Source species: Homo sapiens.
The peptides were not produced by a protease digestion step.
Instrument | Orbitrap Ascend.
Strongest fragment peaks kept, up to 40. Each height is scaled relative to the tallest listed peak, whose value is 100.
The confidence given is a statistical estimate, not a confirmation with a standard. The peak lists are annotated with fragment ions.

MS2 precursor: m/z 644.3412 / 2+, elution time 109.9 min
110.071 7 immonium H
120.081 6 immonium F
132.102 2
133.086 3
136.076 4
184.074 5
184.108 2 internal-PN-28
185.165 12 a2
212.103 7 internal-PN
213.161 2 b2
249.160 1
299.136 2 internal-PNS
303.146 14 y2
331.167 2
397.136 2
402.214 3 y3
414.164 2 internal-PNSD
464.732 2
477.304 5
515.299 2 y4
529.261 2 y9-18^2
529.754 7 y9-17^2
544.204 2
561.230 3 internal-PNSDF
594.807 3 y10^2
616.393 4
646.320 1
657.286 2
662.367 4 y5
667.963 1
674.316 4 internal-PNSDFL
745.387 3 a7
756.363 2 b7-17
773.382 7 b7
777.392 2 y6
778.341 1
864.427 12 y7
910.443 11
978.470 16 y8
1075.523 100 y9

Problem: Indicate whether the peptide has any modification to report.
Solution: Modifications to report: none.

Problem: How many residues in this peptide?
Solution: 11 amino acid residues.

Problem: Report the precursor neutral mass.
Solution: Subtract 1.00728 from the m/z and multiply the result by 2: 1286.668 Da.

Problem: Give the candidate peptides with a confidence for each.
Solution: VLPNSDFLVHF (firm)

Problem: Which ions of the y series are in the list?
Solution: y2, y3, y4, y5, y6, y7, y8, y9 and y10.